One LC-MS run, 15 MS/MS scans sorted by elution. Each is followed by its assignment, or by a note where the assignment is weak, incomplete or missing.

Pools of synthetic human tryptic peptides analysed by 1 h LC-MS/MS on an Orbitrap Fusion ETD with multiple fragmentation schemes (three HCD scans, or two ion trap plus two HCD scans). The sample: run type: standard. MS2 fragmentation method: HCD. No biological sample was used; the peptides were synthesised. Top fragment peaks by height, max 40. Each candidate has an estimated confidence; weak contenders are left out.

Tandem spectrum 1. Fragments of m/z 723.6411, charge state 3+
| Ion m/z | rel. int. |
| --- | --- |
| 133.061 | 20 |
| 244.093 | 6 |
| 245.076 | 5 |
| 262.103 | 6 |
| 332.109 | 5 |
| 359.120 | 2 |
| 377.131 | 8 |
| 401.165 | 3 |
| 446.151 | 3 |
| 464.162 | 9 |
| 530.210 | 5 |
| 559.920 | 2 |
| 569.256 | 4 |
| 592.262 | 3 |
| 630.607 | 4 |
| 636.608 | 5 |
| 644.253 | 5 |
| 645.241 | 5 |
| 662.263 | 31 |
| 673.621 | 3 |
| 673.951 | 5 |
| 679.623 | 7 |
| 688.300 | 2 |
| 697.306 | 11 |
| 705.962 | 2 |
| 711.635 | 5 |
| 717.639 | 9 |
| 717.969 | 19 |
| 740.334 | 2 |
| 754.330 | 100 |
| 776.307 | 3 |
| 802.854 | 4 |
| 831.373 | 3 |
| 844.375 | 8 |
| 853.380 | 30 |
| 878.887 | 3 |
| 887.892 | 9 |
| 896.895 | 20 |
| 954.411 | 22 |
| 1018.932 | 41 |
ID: RHSTAAEESEHSANPTSDEN
Probability correct: 90%
Mods: none
Calculated mass: 2167.9002 Da
Precursor error: +0.6 ppm
Fragment assignments: 133.061 [y1], 244.093 [y2-H2O], 245.076 [y2-NH3], 262.103 [y2], 332.109 [SDE internal], 359.120 [y3-H2O], 377.131 [y3], 401.165 [AAEE internal], 446.151 [y4-H2O], 464.162 [y4], 530.210 [PTSDE internal], 644.253 [y12^2], 645.241 [y6-NH3], 662.263 [y6], 688.300 [b13-H2O^2], 697.306 [b13^2], 717.639 [parent-H2O^3], 717.969 [parent-NH3^3], 754.330 [b14^2], 776.307 [y7], 802.854 [b15^2], 844.375 [b16-H2O^2], 853.380 [b16^2], 887.892 [b17-H2O^2], 896.895 [b17^2], 954.411 [b18^2], 1018.932 [b19^2]

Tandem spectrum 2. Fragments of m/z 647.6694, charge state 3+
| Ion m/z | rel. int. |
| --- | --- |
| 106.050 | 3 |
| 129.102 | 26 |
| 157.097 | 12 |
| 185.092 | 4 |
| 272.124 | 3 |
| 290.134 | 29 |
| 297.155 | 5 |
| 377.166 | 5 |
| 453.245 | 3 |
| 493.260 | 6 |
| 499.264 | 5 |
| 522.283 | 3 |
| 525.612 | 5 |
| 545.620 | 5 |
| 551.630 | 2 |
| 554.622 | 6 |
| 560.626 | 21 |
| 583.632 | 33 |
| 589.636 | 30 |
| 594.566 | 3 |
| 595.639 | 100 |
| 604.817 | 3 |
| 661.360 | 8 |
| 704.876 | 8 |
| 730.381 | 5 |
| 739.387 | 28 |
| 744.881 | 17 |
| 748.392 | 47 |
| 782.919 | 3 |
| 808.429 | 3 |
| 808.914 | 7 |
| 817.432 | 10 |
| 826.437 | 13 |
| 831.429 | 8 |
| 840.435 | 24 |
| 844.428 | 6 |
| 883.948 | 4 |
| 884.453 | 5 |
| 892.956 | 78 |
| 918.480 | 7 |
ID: GVPAQPRPAPGAHQLSSPSS
Probability correct: 90%
Mods: none
Calculated mass: 1939.9864 Da
Precursor error: -0.0 ppm
Fragment assignments: 106.050 [y1], 129.102 [a2], 157.097 [b2], 272.124 [y3-H2O], 290.134 [y3], 297.155 [PAQ internal], 377.166 [y4], 453.245 [b5], 595.639 [y18^3], 744.881 [y15^2], 782.919 [b16^2], 808.914 [y16^2], 817.432 [b17-H2O^2], 826.437 [b17^2], 844.428 [y17^2], 883.948 [y18-H2O^2], 884.453 [y18-H2O^2 isotope], 892.956 [y18^2], 918.480 [b19^2]

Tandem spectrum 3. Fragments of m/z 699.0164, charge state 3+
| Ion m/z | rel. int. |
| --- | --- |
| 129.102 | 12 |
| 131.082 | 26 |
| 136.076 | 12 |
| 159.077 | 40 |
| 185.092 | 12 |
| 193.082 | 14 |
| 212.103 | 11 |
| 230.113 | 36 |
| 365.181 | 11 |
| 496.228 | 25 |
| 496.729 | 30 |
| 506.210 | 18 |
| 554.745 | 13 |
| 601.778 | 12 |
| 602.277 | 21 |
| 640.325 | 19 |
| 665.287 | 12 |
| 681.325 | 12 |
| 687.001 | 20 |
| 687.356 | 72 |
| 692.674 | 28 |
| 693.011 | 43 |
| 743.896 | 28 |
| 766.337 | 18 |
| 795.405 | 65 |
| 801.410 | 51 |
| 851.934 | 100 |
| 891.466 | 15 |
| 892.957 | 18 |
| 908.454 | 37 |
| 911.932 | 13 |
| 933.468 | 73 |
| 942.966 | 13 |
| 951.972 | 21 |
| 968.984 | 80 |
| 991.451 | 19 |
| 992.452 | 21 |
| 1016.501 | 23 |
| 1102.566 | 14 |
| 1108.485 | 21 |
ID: SAAYTDIGATKPVEQRETAS
Probability correct: 90%
Mods: none
Calculated mass: 2094.0229 Da
Precursor error: +2.1 ppm
Fragment assignments: 131.082 [a2], 136.076 [immonium Y], 159.077 [b2], 212.103 [b3-H2O], 230.113 [b3], 687.356 [y13^2], 693.011 [parent-H2O^3], 743.896 [y14^2], 801.410 [y15^2], 851.934 [y16^2], 933.468 [y17^2], 968.984 [y18^2], 1016.501 [y9]

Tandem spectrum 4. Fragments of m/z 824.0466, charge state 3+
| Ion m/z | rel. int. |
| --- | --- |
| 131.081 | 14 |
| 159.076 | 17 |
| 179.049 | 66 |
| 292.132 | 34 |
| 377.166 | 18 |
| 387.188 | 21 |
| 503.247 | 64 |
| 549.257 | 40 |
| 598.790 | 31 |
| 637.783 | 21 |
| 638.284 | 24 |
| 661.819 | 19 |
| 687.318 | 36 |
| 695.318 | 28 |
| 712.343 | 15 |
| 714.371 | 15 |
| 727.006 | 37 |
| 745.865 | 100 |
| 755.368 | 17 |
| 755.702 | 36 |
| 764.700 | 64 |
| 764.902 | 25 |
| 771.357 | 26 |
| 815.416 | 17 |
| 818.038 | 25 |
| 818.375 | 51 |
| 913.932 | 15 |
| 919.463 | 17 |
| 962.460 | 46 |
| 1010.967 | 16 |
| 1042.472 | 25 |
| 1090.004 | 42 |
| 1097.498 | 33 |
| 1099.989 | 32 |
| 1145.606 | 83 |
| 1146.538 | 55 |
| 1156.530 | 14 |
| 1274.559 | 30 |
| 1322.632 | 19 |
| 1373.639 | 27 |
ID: SALDC(cam)PHQHLDVPHGKEEQIC(cam)
Probability correct: 90%
Mods: carbamidomethylation on C5 and carbamidomethylation on C21
Calculated mass: 2469.1165 Da
Precursor error: +0.6 ppm
Fragment assignments: 131.081 [a2], 159.076 [b2], 179.049 [y1], 292.132 [y2], 387.188 [b4], 549.257 [y9^2], 598.790 [y10^2], 637.783 [b11^2], 638.284 [b11^2 isotope], 687.318 [b12^2], 771.357 [y19^3], 818.038 [parent-H2O^3], 818.375 [parent-NH3^3], 913.932 [y15^2], 962.460 [y16^2], 1042.472 [y17^2], 1090.004 [b19^2], 1097.498 [y9], 1099.989 [y18^2], 1146.538 [b20^2], 1156.530 [y19^2], 1274.559 [b11], 1373.639 [b12]

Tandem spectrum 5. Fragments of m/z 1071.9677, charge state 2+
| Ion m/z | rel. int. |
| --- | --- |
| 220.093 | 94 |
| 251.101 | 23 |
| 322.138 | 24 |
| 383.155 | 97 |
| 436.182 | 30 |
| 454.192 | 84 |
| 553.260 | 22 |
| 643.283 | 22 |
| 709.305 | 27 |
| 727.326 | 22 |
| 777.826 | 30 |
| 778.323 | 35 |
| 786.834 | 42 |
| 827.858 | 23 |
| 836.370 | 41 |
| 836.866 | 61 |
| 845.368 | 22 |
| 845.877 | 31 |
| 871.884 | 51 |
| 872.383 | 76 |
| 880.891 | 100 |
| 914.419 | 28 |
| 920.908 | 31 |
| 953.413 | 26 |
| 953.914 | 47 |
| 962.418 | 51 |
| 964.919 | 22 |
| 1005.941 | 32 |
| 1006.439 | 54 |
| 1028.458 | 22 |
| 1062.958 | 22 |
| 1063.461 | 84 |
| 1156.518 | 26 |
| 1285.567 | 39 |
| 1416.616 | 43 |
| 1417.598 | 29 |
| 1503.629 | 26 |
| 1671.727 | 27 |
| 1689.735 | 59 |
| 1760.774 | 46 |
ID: GGTSPAKEDANQEMSSVAYSN
Probability correct: 99%
Mods: none
Calculated mass: 2141.9171 Da
Precursor error: +1.7 ppm
Fragment assignments: 220.093 [y2], 251.101 [YS internal], 322.138 [AYS internal], 383.155 [y3], 436.182 [y4-H2O], 454.192 [y4], 553.260 [y5], 643.283 [b13^2], 709.305 [y7-H2O], 727.326 [y7], 786.834 [b16-H2O^2], 827.858 [y15-H2O^2], 836.370 [b17-H2O^2], 836.866 [y15^2], 845.368 [b17^2], 845.877 [b17^2 isotope], 871.884 [b18-H2O^2], 872.383 [y16^2], 880.891 [b18^2], 914.419 [b10], 920.908 [y17^2], 953.413 [b19-H2O^2], 953.914 [b19-NH3^2], 962.418 [b19^2], 1005.941 [b20^2], 1006.439 [y19-NH3^2], 1028.458 [b11], 1062.958 [parent-H2O^2], 1063.461 [parent-NH3^2], 1156.518 [b12], 1285.567 [b13], 1416.616 [b14], 1503.629 [b15], 1671.727 [b17-H2O], 1689.735 [b17], 1760.774 [b18]

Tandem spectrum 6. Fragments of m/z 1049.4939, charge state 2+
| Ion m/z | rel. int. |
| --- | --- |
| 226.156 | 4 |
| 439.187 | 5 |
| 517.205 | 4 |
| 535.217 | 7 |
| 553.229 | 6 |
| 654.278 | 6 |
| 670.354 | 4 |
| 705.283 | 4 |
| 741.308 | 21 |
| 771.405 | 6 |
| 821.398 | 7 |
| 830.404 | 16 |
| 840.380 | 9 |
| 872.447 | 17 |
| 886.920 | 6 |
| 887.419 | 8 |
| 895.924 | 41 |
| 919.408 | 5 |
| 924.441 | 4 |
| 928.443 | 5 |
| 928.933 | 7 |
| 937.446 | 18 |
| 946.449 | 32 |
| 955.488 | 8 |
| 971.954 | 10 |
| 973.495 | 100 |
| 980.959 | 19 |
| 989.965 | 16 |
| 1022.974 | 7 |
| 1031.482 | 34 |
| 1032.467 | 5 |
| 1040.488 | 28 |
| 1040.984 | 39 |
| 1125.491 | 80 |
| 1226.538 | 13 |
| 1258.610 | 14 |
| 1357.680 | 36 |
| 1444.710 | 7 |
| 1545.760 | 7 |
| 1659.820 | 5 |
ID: KPTAASNTTTPGMVSTNMTST
Probability correct: 99%
Mods: none
Calculated mass: 2096.9718 Da
Precursor error: +0.7 ppm
Fragment assignments: 226.156 [b2], 439.187 [y4], 535.217 [y5-H2O], 553.229 [y5], 654.278 [y6], 670.354 [b7], 741.308 [y7], 771.405 [b8], 821.398 [b17-H2O^2], 830.404 [b17^2], 840.380 [y8], 872.447 [b9], 886.920 [b18-H2O^2], 887.419 [b18-NH3^2], 895.924 [b18^2], 937.446 [b19-H2O^2], 946.449 [b19^2], 955.488 [b10-H2O], 973.495 [b10], 980.959 [b20-H2O^2], 989.965 [b20^2], 1040.488 [parent-H2O^2], 1040.984 [parent-NH3^2], 1125.491 [y11], 1226.538 [y12], 1258.610 [b13], 1357.680 [b14], 1444.710 [b15], 1545.760 [b16]

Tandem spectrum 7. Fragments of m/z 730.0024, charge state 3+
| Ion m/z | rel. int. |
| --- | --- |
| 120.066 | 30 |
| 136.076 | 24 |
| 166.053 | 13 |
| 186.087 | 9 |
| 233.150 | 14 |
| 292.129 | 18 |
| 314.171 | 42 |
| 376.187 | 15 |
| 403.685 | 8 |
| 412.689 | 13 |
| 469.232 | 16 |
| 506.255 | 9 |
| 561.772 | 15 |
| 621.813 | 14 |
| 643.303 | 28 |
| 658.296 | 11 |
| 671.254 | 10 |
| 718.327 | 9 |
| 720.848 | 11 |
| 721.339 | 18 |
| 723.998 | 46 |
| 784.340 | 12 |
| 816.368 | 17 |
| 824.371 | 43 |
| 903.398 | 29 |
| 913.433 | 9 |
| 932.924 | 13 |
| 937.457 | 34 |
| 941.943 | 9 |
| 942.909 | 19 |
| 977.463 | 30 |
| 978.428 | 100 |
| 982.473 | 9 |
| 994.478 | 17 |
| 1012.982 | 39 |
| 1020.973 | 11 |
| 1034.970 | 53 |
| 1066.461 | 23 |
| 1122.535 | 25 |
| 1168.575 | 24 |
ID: TRYMNSALGQYSSAGHC(cam)ALT
Probability correct: 99%
Mods: carbamidomethylation on C17
Calculated mass: 2186.9837 Da
Precursor error: +0.8 ppm
Fragment assignments: 120.066 [y1], 136.076 [immonium Y], 186.087 [GQ internal], 233.150 [y2], 292.129 [QY internal], 403.685 [b7-H2O^2], 412.689 [b7^2], 469.232 [b8^2], 561.772 [b10^2], 643.303 [b11^2], 658.296 [y6], 723.998 [parent-H2O^3], 816.368 [y8], 824.371 [b7], 903.398 [y9], 937.457 [b8], 942.909 [b17^2], 978.428 [b18^2], 994.478 [b9], 1034.970 [b19^2], 1066.461 [y10], 1122.535 [b10]

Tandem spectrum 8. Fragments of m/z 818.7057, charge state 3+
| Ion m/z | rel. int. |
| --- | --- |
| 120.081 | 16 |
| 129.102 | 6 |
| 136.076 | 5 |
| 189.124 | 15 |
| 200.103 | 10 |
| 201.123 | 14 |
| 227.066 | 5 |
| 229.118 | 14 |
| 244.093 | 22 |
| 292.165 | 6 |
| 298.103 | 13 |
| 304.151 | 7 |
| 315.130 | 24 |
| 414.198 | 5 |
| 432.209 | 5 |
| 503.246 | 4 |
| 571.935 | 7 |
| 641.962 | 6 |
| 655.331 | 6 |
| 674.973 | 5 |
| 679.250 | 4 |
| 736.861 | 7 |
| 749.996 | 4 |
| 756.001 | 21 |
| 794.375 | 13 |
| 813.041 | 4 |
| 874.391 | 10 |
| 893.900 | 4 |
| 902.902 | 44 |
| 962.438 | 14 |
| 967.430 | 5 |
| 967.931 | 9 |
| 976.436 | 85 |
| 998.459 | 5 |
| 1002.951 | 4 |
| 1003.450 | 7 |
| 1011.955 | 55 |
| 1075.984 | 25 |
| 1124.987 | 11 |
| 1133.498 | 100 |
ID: YKTGESLRPNYYDC(cam)GFAQDLG
Probability correct: 99%
Mods: carbamidomethylation on C14
Calculated mass: 2453.0958 Da
Precursor error: -0.2 ppm
Fragment assignments: 120.081 [immonium F], 136.076 [immonium Y], 189.124 [y2], 200.103 [AQ internal], 201.123 [SL internal], 229.118 [DL internal], 244.093 [QD internal], 292.165 [b2], 304.151 [y3], 315.130 [AQD internal], 414.198 [y4-H2O], 432.209 [y4], 503.246 [y5], 655.331 [b11^2], 736.861 [b12^2], 794.375 [b13^2], 874.391 [b14^2], 893.900 [b15-H2O^2], 902.902 [b15^2], 967.430 [b16-H2O^2], 967.931 [b16-NH3^2], 976.436 [b16^2], 1002.951 [y17^2], 1003.450 [b17-NH3^2], 1011.955 [b17^2], 1075.984 [b18^2], 1124.987 [b19-NH3^2], 1133.498 [b19^2]

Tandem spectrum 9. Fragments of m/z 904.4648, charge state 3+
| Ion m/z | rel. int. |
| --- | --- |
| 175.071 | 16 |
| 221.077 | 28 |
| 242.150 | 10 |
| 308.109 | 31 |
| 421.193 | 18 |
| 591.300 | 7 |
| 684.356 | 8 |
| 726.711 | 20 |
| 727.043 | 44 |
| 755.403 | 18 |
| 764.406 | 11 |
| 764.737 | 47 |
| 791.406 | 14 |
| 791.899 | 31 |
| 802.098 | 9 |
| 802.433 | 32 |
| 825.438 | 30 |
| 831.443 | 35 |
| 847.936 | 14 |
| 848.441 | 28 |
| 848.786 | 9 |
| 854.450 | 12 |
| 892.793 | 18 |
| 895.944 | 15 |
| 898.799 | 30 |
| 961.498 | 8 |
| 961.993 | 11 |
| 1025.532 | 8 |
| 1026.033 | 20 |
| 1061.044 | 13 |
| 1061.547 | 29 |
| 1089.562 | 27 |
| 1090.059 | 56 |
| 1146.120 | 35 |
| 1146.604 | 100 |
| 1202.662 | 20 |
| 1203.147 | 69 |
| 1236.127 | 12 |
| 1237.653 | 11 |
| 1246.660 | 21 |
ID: LQQTFHHSKEPTFLINQAGLLSSD
Probability correct: 90%
Mods: none
Calculated mass: 2710.3715 Da
Precursor error: +0.4 ppm
Fragment assignments: 221.077 [y2], 242.150 [b2], 308.109 [y3], 421.193 [y4], 591.300 [y6], 791.406 [b13^2], 847.936 [b14^2], 848.441 [b14^2 isotope], 898.799 [parent-NH3^3], 961.498 [b16^2], 961.993 [b16^2 isotope], 1025.532 [b17^2], 1061.044 [b18^2], 1061.547 [b18^2 isotope], 1089.562 [b19^2], 1090.059 [b19^2 isotope], 1202.662 [b21^2], 1237.653 [b22-NH3^2]

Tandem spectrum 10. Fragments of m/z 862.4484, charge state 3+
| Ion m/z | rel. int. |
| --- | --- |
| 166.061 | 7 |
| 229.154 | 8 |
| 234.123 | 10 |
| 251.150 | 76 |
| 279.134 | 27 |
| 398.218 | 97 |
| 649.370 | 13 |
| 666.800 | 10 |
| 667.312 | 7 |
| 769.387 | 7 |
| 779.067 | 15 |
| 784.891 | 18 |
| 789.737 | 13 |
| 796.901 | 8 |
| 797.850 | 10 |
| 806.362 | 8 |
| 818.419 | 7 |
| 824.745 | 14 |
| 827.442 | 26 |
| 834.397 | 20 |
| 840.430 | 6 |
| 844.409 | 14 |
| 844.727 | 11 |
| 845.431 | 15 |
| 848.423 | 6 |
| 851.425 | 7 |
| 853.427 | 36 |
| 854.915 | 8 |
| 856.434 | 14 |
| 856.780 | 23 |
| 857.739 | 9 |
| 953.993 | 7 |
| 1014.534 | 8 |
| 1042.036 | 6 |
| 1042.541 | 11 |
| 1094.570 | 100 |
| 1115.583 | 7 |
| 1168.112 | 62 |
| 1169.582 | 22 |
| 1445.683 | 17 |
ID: IHFPLATYAPVISAEKAYHEQLS
Probability correct: 60%
Runners-up: none of these - 40%
Fragment assignments: 251.150 [b2], 398.218 [b3], 779.067 [y21^3], 856.434 [parent-H2O^3], 856.780 [parent-NH3^3], 953.993 [y17^2], 1014.534 [b9], 1094.570 [y20^2], 1168.112 [y21^2]

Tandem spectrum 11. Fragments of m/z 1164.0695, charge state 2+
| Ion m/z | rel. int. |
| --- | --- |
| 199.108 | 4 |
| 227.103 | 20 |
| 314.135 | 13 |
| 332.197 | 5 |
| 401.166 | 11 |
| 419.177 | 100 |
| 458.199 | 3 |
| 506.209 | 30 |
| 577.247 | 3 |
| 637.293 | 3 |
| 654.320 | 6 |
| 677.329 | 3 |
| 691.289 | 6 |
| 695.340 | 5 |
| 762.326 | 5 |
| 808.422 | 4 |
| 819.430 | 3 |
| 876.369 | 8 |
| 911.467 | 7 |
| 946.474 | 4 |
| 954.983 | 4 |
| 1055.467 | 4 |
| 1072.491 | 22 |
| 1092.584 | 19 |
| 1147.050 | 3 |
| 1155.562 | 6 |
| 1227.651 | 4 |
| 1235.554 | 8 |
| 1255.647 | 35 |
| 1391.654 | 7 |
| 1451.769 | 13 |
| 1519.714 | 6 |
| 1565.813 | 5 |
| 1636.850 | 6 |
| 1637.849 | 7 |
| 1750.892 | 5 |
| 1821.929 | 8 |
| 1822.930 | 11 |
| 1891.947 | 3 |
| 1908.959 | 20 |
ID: LAFFSEIQRYPVNANASPESS
Probability correct: 99%
Mods: none
Calculated mass: 2326.1230 Da
Precursor error: +0.6 ppm
Fragment assignments: 199.108 [PE-CO internal], 227.103 [PE internal], 314.135 [SPE internal], 332.197 [b3], 401.166 [y4-H2O], 419.177 [y4], 506.209 [y5], 577.247 [y6], 677.329 [b6-H2O], 691.289 [y7], 695.340 [b6], 762.326 [y8], 808.422 [b7], 876.369 [y9], 911.467 [b16^2], 946.474 [b17-NH3^2], 954.983 [b17^2], 1055.467 [y11-NH3], 1072.491 [y11], 1092.584 [b9], 1155.562 [parent-NH3^2], 1227.651 [a10], 1235.554 [y12], 1255.647 [b10], 1391.654 [y13], 1451.769 [b12], 1519.714 [y14], 1565.813 [b13], 1636.850 [b14], 1637.849 [b14 isotope], 1750.892 [b15], 1821.929 [b16], 1822.930 [b16 isotope], 1891.947 [b17-NH3], 1908.959 [b17]

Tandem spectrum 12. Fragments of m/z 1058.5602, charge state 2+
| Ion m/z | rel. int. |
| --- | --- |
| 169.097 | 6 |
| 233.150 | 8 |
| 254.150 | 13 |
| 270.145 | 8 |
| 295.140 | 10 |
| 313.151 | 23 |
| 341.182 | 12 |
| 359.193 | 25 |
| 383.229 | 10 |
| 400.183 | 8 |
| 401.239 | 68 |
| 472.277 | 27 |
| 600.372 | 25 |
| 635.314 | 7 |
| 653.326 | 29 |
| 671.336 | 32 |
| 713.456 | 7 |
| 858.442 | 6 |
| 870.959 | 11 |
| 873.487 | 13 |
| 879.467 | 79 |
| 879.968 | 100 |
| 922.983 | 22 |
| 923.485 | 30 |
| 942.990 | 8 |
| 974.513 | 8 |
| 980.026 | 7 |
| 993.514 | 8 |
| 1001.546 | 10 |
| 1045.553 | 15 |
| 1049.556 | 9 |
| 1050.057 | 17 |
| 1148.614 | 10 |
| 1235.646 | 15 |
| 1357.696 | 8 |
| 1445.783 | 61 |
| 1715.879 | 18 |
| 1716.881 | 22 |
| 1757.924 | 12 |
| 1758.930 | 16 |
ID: ASLSPSQPLSFQC(cam)LKAPATL
Probability correct: 99%
Mods: carbamidomethylation on C13
Calculated mass: 2115.1034 Da
Precursor error: +1.1 ppm
Fragment assignments: 169.097 [AP internal], 233.150 [y2], 254.150 [b3-H2O], 270.145 [PAT internal], 295.140 [PSQ-H2O internal], 313.151 [PSQ internal], 341.182 [b4-H2O], 359.193 [b4], 383.229 [y4-H2O], 400.183 [SPSQ internal], 401.239 [y4], 472.277 [y5], 600.372 [y6], 653.326 [b7-H2O], 671.336 [b7], 713.456 [y7], 858.442 [b16^2], 870.959 [y16-NH3^2], 873.487 [y8], 879.467 [y16^2], 879.968 [y16^2 isotope], 922.983 [y17^2], 923.485 [y17^2 isotope], 1001.546 [y9], 1049.556 [parent-H2O^2], 1050.057 [parent-H2O^2 isotope], 1148.614 [y10], 1235.646 [y11], 1445.783 [y13], 1715.879 [b16], 1716.881 [b16 isotope], 1757.924 [y16], 1758.930 [y16 isotope]

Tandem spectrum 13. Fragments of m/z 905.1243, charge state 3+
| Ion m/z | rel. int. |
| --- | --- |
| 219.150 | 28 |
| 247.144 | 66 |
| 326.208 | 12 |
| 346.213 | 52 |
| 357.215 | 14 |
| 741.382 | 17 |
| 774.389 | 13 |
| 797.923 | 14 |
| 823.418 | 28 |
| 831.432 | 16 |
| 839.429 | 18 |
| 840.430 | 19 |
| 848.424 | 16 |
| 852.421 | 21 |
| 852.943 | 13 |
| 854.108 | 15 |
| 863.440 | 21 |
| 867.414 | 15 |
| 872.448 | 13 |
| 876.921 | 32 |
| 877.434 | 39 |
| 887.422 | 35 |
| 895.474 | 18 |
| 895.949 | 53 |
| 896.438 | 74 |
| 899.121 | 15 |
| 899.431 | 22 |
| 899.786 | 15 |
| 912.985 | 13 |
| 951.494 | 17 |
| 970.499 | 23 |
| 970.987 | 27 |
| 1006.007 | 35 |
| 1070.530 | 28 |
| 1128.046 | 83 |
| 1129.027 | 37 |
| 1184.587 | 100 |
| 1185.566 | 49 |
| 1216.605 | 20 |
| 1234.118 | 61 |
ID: VFVLDEADVMIATQGHQDQSIRIQ
Probability correct: 90%
Mods: none
Calculated mass: 2712.3541 Da
Precursor error: -1.1 ppm
Fragment assignments: 219.150 [a2], 247.144 [b2], 346.213 [b3], 741.382 [y13^2], 797.923 [y14^2], 863.440 [y15^2], 899.121 [parent-H2O^3], 912.985 [y16^2], 970.499 [y17^2], 1006.007 [y18^2], 1070.530 [y19^2], 1128.046 [y20^2], 1184.587 [y21^2], 1234.118 [y22^2]

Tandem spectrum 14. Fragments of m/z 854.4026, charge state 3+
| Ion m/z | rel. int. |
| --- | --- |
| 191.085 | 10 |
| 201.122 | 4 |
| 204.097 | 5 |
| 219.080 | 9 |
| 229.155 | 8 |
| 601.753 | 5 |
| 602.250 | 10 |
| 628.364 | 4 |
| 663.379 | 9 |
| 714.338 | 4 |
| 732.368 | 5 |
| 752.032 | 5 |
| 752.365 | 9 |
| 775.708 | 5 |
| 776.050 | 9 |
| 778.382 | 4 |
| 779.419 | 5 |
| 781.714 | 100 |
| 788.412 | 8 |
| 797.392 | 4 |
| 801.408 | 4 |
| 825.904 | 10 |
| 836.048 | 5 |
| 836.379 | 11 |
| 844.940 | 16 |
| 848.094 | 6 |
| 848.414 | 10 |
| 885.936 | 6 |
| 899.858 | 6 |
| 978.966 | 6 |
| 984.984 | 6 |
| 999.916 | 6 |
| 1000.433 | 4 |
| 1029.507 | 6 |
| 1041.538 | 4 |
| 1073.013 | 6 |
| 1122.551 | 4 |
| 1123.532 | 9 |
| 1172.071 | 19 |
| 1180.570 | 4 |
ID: SMPTSTWADGLEGLEKGQFDHALA
Probability correct: 90%
Mods: none
Calculated mass: 2560.1904 Da
Precursor error: -1.7 ppm
Fragment assignments: 191.085 [a2], 219.080 [b2], 781.714 [y22^3], 848.414 [parent-H2O^3], 885.936 [y17^2], 978.966 [y18^2], 1029.507 [y19^2], 1073.013 [y20^2], 1123.532 [y21^2], 1172.071 [y22^2]

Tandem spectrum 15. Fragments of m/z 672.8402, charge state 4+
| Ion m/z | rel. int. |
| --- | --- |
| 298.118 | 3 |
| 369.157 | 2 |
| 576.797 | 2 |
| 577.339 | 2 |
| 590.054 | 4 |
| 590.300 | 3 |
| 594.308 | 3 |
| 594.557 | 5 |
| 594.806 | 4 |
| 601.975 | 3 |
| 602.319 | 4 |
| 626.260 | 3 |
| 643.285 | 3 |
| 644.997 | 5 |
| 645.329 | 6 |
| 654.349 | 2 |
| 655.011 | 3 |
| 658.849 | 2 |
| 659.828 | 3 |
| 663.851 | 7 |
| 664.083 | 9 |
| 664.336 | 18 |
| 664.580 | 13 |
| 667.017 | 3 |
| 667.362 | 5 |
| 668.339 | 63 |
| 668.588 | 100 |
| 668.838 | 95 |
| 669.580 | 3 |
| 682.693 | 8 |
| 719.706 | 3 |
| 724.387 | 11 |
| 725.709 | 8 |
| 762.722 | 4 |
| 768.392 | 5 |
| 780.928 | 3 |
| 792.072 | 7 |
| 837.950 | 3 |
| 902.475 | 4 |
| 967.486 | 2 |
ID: QWAQELEENLNELTHIHQSLKAG
Probability correct: 90%
Mods: none
Calculated mass: 2687.3303 Da
Precursor error: +0.5 ppm
Fragment assignments: 298.118 [b2-NH3], 369.157 [b3-NH3], 594.308 [y21^4], 594.557 [y21^4 isotope], 594.806 [y21^4 2nd isotope], 626.260 [b5-NH3], 643.285 [b5], 644.997 [y17^3], 645.329 [y17^3 isotope], 658.849 [y12-NH3^2], 667.362 [y12^2], 668.339 [parent-H2O^4], 668.588 [parent-NH3^4], 668.838 [parent-NH3^4 isotope], 682.693 [y18^3], 724.387 [y13^2], 725.709 [y19^3], 768.392 [y20^3], 780.928 [y14^2], 792.072 [y21^3], 837.950 [y15^2], 902.475 [y16^2]